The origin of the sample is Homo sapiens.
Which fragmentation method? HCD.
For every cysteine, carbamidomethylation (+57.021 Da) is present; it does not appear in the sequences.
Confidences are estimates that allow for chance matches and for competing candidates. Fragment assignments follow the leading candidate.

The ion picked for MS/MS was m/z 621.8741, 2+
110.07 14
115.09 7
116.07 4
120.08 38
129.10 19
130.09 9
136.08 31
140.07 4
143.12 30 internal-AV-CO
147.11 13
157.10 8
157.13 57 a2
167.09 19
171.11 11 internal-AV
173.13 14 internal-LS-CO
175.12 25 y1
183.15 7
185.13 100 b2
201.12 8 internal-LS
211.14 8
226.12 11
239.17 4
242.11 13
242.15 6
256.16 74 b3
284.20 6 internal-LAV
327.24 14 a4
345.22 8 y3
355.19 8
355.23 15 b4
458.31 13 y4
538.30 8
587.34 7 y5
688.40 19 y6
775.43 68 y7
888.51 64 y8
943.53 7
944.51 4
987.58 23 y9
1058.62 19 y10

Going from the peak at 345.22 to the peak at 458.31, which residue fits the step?
Observed difference: 113.09. Matching residue: leucine or isoleucine (L/I). Residue mass: 113.08.

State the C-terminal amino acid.
It is arginine (R).

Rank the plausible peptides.
ALAVLSTELAVR
Probability: 99%

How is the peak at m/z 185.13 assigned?
m/z 185.13 is due to b2, that is, the first 2 residues (AL), charge 1+.

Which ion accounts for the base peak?
The signal at m/z 185.13 is annotated b2: the first 2 residues (AL), charge 1+.